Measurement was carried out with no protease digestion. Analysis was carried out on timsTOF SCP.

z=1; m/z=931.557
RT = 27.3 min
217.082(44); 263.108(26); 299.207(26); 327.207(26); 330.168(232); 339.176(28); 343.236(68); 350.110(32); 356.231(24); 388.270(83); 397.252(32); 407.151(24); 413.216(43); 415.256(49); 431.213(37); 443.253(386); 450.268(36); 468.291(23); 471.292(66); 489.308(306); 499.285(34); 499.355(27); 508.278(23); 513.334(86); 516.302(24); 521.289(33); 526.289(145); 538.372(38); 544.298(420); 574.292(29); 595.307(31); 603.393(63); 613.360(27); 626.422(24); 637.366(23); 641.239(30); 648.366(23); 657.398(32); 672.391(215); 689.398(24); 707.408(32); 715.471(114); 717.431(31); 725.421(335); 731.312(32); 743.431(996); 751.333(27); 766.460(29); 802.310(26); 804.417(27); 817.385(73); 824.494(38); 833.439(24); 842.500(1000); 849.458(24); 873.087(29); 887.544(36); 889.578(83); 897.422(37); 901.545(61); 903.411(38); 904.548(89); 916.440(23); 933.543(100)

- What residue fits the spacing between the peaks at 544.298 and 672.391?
  The gap amounts to 128.093; the matching residue is lysine (K) at residue mass 128.095.

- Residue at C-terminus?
  A, alanine.

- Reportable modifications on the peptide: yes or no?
  No modifications to list.

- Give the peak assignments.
  489.308 → y5
715.471 → y7
217.082 → b2
330.168 → b3
443.253 → b4
544.298 → b5
672.391 → b6
743.431 → b7
842.500 → b8
471.292 → y5-H2O
526.289 → b5-H2O
725.421 → b7-H2O
824.494 → b8-H2O
415.256 → a4
516.302 → a5
299.207 → internal KAV
343.236 → internal ITK

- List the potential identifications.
  SELITKAVA (confident)